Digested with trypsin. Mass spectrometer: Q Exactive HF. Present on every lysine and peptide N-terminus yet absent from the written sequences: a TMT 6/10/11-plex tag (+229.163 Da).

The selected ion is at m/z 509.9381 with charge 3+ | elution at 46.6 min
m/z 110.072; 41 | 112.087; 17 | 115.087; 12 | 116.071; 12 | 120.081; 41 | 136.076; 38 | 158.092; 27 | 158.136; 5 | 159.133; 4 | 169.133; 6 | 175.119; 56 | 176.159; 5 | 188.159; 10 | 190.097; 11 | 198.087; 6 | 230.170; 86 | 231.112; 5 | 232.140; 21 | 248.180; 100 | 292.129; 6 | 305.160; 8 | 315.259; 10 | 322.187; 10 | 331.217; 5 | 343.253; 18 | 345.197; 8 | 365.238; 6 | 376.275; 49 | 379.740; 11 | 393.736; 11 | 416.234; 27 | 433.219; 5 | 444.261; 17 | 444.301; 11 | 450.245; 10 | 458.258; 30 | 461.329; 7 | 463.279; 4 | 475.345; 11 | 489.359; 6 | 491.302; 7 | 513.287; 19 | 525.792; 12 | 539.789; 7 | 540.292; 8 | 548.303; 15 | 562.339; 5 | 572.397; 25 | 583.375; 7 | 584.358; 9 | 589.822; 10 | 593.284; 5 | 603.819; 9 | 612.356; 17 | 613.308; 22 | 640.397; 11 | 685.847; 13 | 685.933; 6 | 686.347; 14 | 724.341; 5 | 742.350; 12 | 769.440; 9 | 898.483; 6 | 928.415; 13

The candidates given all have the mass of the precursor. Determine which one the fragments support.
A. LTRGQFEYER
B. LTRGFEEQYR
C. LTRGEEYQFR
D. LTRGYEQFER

C - LTRGEEYQFR. Matching b and y ions: 5 for A, 6 for B, 13 for C and 5 for D.

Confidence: confident, 99%
Peaks accounted for:
imm. R-NH3 112.087
imm. F 120.081
imm. Y 136.076
y1-NH3 158.092
y1 175.119
tag ion 230.170
y2-NH3 305.160
a1 315.259
y2 322.187
b1 343.253
b5++ 393.736
y3-NH3 433.219
b2 444.301
y3 450.245
b6++ 458.258
b7++ 539.789
b7++ M+1 540.292
b3-NH3 583.375
y9++ 593.284
b8++ 603.819
y4 613.308
b4-NH3 640.397
y5-H2O 724.341
y5 742.350
b5-NH3 769.440
b6-NH3 898.483
y7 928.415